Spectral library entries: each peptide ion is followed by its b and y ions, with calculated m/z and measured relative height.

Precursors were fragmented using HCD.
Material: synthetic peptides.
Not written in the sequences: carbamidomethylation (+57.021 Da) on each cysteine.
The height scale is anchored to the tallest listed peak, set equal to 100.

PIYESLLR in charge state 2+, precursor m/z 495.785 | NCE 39
175.1190 / 42 "y1"
211.1441 / 34 "b2"
288.2030 / 6 "y2"
374.2074 / 2 "b3"
401.2871 / 5 "y3"
488.3191 / 31 "y4"
503.2500 / 2 "b4"
617.3617 / 26 "y5"
780.4250 / 100 "y6"
893.5091 / 32 "y7"

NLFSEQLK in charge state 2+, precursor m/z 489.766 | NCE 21
147.1128 / 3 "y1"
228.1343 / 37 "b2"
260.1969 / 1 "y2"
375.2027 / 10 "b3"
376.2029 / 6 "y6^2"
388.2554 / 1 "y3"
432.7449 / 5 "y7^2"
462.2347 / 1 "b4"
517.2980 / 2 "y4"
604.3301 / 27 "y5"
751.3985 / 100 "y6"

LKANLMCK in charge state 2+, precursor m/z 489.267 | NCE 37
147.1128 / 17 "y1"
242.1863 / 13 "b2"
307.1435 / 100 "y2"
313.2234 / 7 "b3"
427.2664 / 5 "b4"
432.7251 / 25 "y7^2"
438.1839 / 43 "y3"
551.2680 / 20 "y4"
665.3109 / 22 "y5"
671.3909 / 2 "b6"
736.3480 / 80 "y6"
864.4430 / 14 "y7"

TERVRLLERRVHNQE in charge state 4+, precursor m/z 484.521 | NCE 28
148.0604 / 45 "y1"
231.0975 / 6 "b2"
276.1190 / 8 "y2"
321.6877 / 26 "b5^2"
378.2298 / 3 "b6^2"
385.2315 / 5 "b9^3"
387.1987 / 3 "b3"
390.1619 / 8 "y3"
437.2652 / 37 "b10^3"
469.7494 / 100 "y7^2"
499.2931 / 47 "b8^2"
515.9744 / 44 "b12^3"
516.9621 / 18 "y12^3"
527.2208 / 7 "y4"
553.9886 / 29 "b13^3"
590.8127 / 7 "y9^2"
596.6749 / 17 "b14^3"
647.3547 / 16 "y10^2"

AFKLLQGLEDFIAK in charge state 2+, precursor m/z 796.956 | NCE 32
147.1128 / 65 "y1"
218.1499 / 51 "y2"
347.2078 / 35 "b3"
460.2918 / 100 "b4"
478.3024 / 41 "y4"
573.3759 / 39 "b5"
593.3293 / 25 "y5"
687.9032 / 26 "y12^2"
722.3719 / 23 "y6"
761.4374 / 20 "y13^2"
892.4775 / 93 "y8"
1020.5360 / 52 "y9"
1133.6201 / 56 "y10"
1246.7042 / 44 "y11"

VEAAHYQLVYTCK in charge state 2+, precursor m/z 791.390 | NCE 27
147.1128 / 17 "y1"
229.1183 / 31 "b2"
300.1554 / 40 "b3"
307.1435 / 64 "y2"
371.1925 / 12 "b4"
400.1903 / 2 "b7^2"
408.1911 / 67 "y3"
456.7323 / 4 "b8^2"
506.2665 / 5 "b9^2"
508.2514 / 49 "b5"
571.2545 / 86 "y4"
587.7982 / 3 "b10^2"
606.2975 / 84 "y9^2"
638.3220 / 5 "b11^2"
641.8161 / 37 "y10^2"
670.3229 / 32 "y5"
671.3148 / 44 "b6"
677.3347 / 100 "y11^2"
741.8559 / 32 "y12^2"
783.4069 / 41 "y6"
799.3734 / 30 "b7"
911.4655 / 37 "y7"
912.4574 / 56 "b8"
1011.5258 / 73 "b9"
1074.5288 / 82 "y8"
1174.5891 / 33 "b10"
1211.5878 / 43 "y9"
1275.6368 / 12 "b11"
1282.6249 / 13 "y10"
1353.6620 / 15 "y11"
1435.6675 / 4 "b12"

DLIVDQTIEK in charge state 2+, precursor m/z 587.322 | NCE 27
147.1128 / 4 "y1"
229.1183 / 79 "b2"
276.1554 / 5 "y2"
342.2024 / 31 "b3"
389.2395 / 4 "y3"
416.7242 / 1 "y7^2"
441.2708 / 3 "b4"
473.2662 / 11 "y8^2"
490.2871 / 5 "y4"
529.8082 / 1 "y9^2"
556.2977 / 1 "b5"
618.3457 / 9 "y5"
684.3563 / 1 "b6"
733.3727 / 54 "y6"
785.4039 / 1 "b7"
832.4411 / 100 "y7"
898.4880 / 1 "b8"
945.5251 / 35 "y8"

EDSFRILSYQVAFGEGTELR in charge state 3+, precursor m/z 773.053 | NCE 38
175.1190 / 80 "y1"
245.0768 / 5 "b2"
288.2030 / 26 "y2"
518.2933 / 7 "y4"
575.3148 / 36 "y5"
635.2784 / 9 "b5"
704.3574 / 19 "y6"
748.3624 / 6 "b6"
761.3788 / 100 "y7"
861.4465 / 20 "b7"
908.4472 / 70 "y8"
948.4785 / 28 "b8"
979.4843 / 67 "y9"
1078.5527 / 21 "y10"
1111.5419 / 17 "b9"
1239.6005 / 31 "b10"

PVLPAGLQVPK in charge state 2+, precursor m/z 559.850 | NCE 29
147.1128 / 38 "y1"
197.1284 / 70 "b2"
244.1656 / 20 "y2"
310.2125 / 31 "b3"
405.2476 / 19 "y8^2"
461.7896 / 21 "y9^2"
809.4880 / 100 "y8"
922.5720 / 34 "y9"

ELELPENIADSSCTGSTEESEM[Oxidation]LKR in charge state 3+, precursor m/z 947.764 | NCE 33
175.1190 / 38 "y1"
243.1339 / 96 "b2"
303.2139 / 9 "y2"
372.1765 / 100 "b3"
416.2980 / 8 "y3"
485.2606 / 6 "b4"
563.3334 / 10 "y4"
779.4080 / 19 "y6"
859.3720 / 17 "y15^2"
908.4506 / 15 "y7"
916.8855 / 6 "y16^2"
952.4041 / 20 "y17^2"
1008.9460 / 5 "y18^2"
1037.4932 / 13 "y8"
1065.9675 / 12 "y19^2"
1130.4888 / 5 "y20^2"
1138.5409 / 21 "y9"
1179.0153 / 48 "y21^2"
1225.5729 / 9 "y10"
1282.5944 / 22 "y11"
1383.6421 / 12 "y12"
1543.6727 / 9 "y13"
1630.7047 / 5 "y14"
1717.7367 / 9 "y15"

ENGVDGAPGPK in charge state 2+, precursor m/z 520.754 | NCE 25
147.1128 / 15 "y1"
244.0928 / 19 "b2"
244.1656 / 12 "y2"
301.1143 / 15 "b3"
398.2398 / 23 "y4"
400.1827 / 8 "b4"
526.2984 / 30 "y6"
641.3253 / 100 "y7"
740.3937 / 12 "y8"
797.4152 / 32 "y9"